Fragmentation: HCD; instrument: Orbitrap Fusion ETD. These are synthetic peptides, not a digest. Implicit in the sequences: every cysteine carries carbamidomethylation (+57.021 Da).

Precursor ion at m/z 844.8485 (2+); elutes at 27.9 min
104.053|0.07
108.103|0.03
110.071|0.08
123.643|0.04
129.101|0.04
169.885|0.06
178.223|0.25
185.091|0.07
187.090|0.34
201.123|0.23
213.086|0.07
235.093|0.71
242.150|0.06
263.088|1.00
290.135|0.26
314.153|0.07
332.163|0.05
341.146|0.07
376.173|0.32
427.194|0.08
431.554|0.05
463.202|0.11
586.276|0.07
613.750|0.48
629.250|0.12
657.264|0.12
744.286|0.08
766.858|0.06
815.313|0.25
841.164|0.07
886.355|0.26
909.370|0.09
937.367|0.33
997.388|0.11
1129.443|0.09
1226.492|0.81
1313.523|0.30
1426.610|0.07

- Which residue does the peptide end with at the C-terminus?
  Serine, i.e. S.

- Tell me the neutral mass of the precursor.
  1687.682 Da [(m/z − 1.00728) × 2].

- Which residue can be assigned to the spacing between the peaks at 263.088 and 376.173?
  Taking the difference yields 113.085, in agreement with leucine or isoleucine (L/I), residue mass 113.084.

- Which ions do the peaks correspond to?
  y3 at 290.135, y4 at 427.194, y6 at 629.250, y7 at 744.286, y8 at 815.313, y9 at 886.355, y11 at 1129.443, y12 at 1226.492, y12^2+ at 613.750, y13 at 1313.523, y13^2+ at 657.264, y14 at 1426.610, b2 at 263.088, b3 at 376.173, b4 at 463.202, y10-NH3 at 997.388, a2 at 235.093, internal SP at 185.091, internal LS at 201.123, internal PD at 213.086, internal MLS-H2O at 314.153, internal MLS at 332.163, internal PDQ at 341.146, Imm-M at 104.053, Imm-H at 110.071

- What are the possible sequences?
  MMLSPDQAADSDHPSS
Match confidence: 99%

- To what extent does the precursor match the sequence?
  Since the calculated m/z is 844.8482, the error works out to +0.4 ppm.

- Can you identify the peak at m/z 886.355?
  The ion y9 gives the peak at m/z 886.355; it corresponds to the last 9 residues (AADSDHPSS), charge 1+.

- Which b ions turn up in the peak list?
  b2, b3 and b4.

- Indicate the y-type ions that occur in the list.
  y3, y4, y6, y7, y8, y9, y11, y12, y13 and y14.